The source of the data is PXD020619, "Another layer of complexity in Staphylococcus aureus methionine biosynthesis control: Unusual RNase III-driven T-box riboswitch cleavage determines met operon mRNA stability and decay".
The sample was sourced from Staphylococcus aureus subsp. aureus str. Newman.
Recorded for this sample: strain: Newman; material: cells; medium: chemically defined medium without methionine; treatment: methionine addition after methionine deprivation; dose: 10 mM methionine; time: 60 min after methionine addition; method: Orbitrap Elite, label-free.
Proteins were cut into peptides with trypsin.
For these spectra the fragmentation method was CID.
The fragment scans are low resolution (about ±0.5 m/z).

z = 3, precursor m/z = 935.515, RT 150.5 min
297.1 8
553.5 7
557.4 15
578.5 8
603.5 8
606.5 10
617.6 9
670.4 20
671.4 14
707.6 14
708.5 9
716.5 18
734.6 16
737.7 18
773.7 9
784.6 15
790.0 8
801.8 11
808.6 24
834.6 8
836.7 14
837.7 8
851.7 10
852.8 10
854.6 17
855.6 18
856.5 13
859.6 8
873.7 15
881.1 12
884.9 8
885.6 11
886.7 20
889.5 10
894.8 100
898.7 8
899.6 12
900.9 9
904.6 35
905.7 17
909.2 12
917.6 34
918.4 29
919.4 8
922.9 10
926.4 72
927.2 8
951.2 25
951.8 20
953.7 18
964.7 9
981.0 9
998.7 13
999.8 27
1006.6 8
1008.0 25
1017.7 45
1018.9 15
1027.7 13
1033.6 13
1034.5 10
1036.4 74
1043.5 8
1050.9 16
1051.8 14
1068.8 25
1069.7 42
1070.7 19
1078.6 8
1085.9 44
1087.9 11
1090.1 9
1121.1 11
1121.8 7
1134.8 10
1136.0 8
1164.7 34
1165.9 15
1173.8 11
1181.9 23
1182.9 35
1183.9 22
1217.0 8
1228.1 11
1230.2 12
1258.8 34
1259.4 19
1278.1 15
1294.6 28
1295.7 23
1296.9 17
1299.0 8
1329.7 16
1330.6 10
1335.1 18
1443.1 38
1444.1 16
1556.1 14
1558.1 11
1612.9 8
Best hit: YSVLTAVGLLPIATAGINIEAMM(+15.99)IGAAK
Est. probability: 0.80
Not ruled out: YSVLTAVGLLPIATAGINIEAM(+15.99)MIGAAK (0.15)
Species: Staphylococcus aureus
Observed mass: 2803.523 Da
Ion assignments for the first candidate: 606.5 y6, 737.7 y7 +M, 808.6 y8 +A, 1164.7 y11 +NIE, 894.8 y18 2+, 951.2 y19 2+ +L, 1008.0 y20 2+ +L, 1036.4 y21 2+ +G, 1085.9 y22 2+ +V, 1121.1 y23 2+ +A, 1278.1 y26 2+ +VLT, 734.6 b7, 904.6 b9 +GL, 1017.7 b10 +L, 1299.0 b13 +PIA, 1173.8 b23 2+, 1230.2 b24 2+ +I, 1258.8 b25 2+ +G, 1294.6 b26 2+ +A, 1329.7 b27 2+ +A, 1033.6 y10-NH3, 716.5 b7-H2O, 886.7 b9-H2O, 905.7 b9 13C, 1034.5 y10-NH3 13C, 1165.9 y11 13C